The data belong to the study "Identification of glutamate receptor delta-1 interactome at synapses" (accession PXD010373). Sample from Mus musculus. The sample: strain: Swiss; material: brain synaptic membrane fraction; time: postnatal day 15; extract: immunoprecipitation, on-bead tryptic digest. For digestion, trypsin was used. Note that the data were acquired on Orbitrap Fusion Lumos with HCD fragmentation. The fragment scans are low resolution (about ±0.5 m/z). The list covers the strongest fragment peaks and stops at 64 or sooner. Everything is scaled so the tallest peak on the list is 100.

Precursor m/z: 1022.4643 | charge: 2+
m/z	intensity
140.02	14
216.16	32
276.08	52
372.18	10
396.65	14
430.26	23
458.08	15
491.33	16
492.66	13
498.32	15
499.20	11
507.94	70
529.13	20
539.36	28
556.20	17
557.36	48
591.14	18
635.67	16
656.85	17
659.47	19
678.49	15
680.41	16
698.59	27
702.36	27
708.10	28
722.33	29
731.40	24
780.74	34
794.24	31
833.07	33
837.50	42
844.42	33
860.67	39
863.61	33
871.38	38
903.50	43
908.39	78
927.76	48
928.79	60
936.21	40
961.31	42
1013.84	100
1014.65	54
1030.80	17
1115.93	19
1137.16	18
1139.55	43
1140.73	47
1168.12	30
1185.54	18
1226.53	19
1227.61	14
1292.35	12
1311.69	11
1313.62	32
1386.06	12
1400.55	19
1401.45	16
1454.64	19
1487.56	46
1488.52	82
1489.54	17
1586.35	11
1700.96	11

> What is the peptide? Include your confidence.
SKELVSSSSSGSDSDSEVEK (very high)

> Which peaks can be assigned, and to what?
y2+ at 276.08, y5+ at 591.14, y8+ at 908.39, y11+ at 1139.55, y12+ at 1226.53, y13+ at 1313.62, y14+ at 1400.55, y15+ at 1487.56, y16++ at 794.24, b2+ at 216.16, b4+ at 458.08, b5+ at 557.36, b7+ at 731.40, b5-H2O+ at 539.36, a4+ at 430.26, precursor-H2O++ at 1013.84, y12+ iso1 at 1227.61, y14+ iso1 at 1401.45

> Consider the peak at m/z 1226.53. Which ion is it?
m/z: 1226.53 | Ion: y12+ | Description: the last 12 residues (SSGSDSDSEVEK), charge 1+

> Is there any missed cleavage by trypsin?
Cleavage did not occur after K2; the total is 1.

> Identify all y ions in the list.
y2, y5, y8, y11, y12, y13, y14, y15 and y16.